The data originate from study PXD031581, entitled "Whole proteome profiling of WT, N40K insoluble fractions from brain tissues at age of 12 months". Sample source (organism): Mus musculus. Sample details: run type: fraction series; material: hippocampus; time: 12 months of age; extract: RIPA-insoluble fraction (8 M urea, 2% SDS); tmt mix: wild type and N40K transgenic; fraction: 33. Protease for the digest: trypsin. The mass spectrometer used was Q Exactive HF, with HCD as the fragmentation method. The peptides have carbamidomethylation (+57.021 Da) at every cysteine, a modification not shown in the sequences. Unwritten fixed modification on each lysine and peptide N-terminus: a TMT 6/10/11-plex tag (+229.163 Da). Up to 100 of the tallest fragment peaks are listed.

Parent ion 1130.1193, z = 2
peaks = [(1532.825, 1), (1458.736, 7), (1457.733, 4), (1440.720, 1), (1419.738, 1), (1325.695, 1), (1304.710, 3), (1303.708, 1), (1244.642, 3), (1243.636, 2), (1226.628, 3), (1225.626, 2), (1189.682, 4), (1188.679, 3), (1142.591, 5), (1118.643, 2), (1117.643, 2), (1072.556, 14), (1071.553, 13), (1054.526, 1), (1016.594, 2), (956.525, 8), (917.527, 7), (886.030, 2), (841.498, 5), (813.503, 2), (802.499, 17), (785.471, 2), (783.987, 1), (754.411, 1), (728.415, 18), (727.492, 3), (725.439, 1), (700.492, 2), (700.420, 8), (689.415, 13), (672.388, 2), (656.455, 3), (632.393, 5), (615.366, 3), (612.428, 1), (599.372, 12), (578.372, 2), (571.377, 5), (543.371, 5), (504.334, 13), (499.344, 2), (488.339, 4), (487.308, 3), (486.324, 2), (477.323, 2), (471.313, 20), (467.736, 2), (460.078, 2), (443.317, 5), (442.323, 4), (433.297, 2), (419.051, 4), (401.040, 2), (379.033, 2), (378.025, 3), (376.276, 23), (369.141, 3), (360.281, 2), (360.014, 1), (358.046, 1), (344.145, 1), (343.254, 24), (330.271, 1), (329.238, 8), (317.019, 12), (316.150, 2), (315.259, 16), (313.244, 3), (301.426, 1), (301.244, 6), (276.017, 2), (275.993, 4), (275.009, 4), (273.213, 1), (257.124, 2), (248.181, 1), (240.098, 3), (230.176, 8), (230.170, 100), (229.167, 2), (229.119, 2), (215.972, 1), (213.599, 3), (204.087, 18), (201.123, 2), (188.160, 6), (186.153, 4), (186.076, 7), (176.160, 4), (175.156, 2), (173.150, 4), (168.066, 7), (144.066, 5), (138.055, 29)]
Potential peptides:
* LQQELDDATVDLGQQK (almost certain, 99%)
Chemical formula: C91[13C]8H165N23[15N]2O34
Calculated monoisotopic mass: 2258.2160 Da
Explained intensity: 65%
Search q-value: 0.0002
Marked peaks: {"201.123": "TV internal", "229.119": "LD internal", "230.170": "intact tag", "257.124": "QQ internal", "315.259": "a1", "316.150": "TVD internal", "343.254": "b1", "344.145": "LDD internal", "376.276": "y1", "443.317": "a2", "471.313": "b2", "486.324": "y2-H2O", "487.308": "y2-NH3", "504.334": "y2", "571.377": "a3", "599.372": "b3", "615.366": "y3-NH3", "632.393": "y3", "672.388": "y4-NH3", "689.415": "y4", "700.420": "a4", "728.415": "b4", "785.471": "y5-NH3", "802.499": "y5", "813.503": "a5", "841.498": "b5", "917.527": "y6", "956.525": "b6", "1016.594": "y7", "1054.526": "b7-NH3", "1071.553": "b7", "1072.556": "b7 iso1", "1117.643": "y8", "1118.643": "y8 iso1", "1142.591": "b8", "1188.679": "y9", "1189.682": "y9 iso1", "1225.626": "b9-H2O", "1226.628": "b9-H2O iso1", "1243.636": "b9", "1244.642": "b9 iso1", "1303.708": "y10", "1457.733": "b11", "1458.736": "b11 iso1"}